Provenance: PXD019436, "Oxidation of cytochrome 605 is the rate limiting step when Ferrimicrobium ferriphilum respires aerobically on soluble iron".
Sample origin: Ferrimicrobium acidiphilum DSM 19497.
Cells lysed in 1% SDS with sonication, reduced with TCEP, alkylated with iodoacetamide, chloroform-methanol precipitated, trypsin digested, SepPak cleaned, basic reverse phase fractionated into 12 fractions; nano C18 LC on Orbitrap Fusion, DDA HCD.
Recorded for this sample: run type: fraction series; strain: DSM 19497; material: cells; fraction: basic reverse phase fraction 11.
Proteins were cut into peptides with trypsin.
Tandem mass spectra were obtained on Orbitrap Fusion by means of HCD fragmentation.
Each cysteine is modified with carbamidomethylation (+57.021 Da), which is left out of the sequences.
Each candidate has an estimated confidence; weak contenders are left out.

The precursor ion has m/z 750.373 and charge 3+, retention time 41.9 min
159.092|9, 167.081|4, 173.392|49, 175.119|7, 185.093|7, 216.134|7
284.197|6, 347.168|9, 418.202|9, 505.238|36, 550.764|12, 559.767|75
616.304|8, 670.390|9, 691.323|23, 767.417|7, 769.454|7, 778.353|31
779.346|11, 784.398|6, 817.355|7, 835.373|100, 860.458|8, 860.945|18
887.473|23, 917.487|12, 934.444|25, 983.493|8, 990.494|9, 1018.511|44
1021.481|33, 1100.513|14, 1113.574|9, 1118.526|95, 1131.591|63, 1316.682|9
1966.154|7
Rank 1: SKLFFTYMLPSVGSWSAGDR, probability 0.99
Modifications: none
Matched intensity: 80%
From protein: Septum formation-related domain-containing protein (FEAC_27440, A0A0D8FRB0)
Protein positions: 121-140
Precursor neutral mass: 2248.097 Da
Order not fixed by the main ion series: S1-K2, L3-Y7, G18-D19
Interpreted peaks: 175.119 is y1; 347.168 is y3; 418.202 is y4; 505.238 is y5; 691.323 is y6; 778.353 is y7; 835.373 is y8; 934.444 is y9; 1021.481 is y10; 1118.526 is y11; 559.767 is y11++; 616.304 is y12++; 216.134 is b2; 887.473 is b7; 1018.511 is b8; 1131.591 is b9; 817.355 is y8-H2O; 1100.513 is y11-H2O; 550.764 is y11-H2O++; 1113.574 is b9-H2O; 167.081 is internal PS-H2O; 185.093 is internal PS; 159.092 is imm(W)